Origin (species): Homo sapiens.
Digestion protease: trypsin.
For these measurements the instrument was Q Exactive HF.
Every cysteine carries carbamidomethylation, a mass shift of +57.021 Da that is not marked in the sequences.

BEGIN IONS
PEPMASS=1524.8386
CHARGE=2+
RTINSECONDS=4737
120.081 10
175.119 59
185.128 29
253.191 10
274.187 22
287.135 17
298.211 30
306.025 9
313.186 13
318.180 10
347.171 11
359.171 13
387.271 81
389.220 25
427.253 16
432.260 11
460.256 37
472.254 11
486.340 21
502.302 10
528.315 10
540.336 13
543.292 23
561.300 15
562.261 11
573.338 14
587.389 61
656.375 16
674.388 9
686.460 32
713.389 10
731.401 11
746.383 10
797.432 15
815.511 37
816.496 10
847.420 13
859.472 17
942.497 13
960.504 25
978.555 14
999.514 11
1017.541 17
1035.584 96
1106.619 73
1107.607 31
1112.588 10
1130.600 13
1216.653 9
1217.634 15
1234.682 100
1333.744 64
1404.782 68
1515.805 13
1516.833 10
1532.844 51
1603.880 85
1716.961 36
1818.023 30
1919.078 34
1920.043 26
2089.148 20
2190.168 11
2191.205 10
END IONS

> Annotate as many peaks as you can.
175.119 = y(1) +R, 274.187 = y(2) +V, 387.271 = y(3) +L, 486.340 = y(4) +V, 587.389 = y(5) +T, 686.460 = y(6) +V, 978.555 = y(8) +YE, 1035.584 = y(9) +G, 1106.619 = y(10) +A, 1234.682 = y(11) +Q, 1333.744 = y(12) +V, 1404.782 = y(13) +A, 1532.844 = y(14) +Q, 1603.880 = y(15) +A, 1716.961 = y(16) +L, 1818.023 = y(17) +T, 1919.078 = y(18) +T, 2089.148 = y(20) +GL, 185.128 = b(2) +IA, 298.211 = b(3) +I, 502.302 = b(5) +FG, 573.338 = b(6) +A, 674.388 = b(7) +T, 731.401 = b(8) +G, 859.472 = b(9) +Q, 960.504 = b(10) +T, 1017.541 = b(11) +G, 1516.833 = b(16), 1216.653 = y(11)-H2O, 656.375 = b(7)-H2O, 713.389 = b(8)-H2O, 942.497 = b(10)-H2O, 999.514 = b(11)-H2O, 287.135 = int TGQ, 313.186 = int LAQ, 318.180 = int IFG, 389.220 = int AIFG, 120.081 = imm(F)

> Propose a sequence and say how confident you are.
* IAIFGATGQTGLTTLAQAVQAGYEVTVLVR	0.99

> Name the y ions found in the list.
y1, y2, y3, y4, y5, y6, y8, y9, y10, y11, y12, y13, y14, y15, y16, y17, y18 and y20.